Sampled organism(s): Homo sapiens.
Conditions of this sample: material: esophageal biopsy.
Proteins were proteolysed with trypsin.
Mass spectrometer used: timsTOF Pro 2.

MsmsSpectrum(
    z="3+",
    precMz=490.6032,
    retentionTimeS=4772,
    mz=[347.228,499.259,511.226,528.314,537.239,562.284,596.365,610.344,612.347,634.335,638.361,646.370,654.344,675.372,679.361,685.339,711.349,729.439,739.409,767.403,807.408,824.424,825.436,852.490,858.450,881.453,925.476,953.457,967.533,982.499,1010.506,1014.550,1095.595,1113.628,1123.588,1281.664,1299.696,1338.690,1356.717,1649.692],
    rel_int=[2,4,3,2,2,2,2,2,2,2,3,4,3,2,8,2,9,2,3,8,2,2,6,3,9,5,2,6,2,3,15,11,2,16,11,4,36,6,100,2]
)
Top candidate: LGWVRPDLGELSK - confident, 99%
Modifications: none | Chemical formula: C67H108N18O19 | Theoretical neutral mass: 1468.8038 Da | Precursor error: -10.9 ppm | Backbone bonds with an ion: 7 of 12 | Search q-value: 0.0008 | Protein's organism: Homo sapiens | Order taken from the database: P6-D7, L8-E10, L11-K13
Assigned peaks: 347.228 -> y3, 499.259 -> y9-NH3++, 646.370 -> y6, 807.408 -> b7-NH3, 824.424 -> b7, 858.450 -> y8, 1014.550 -> y9, 1095.595 -> y10-H2O, 1113.628 -> y10, 1123.588 -> b10, 1299.696 -> y11, 1338.690 -> y12-H2O, 1356.717 -> y12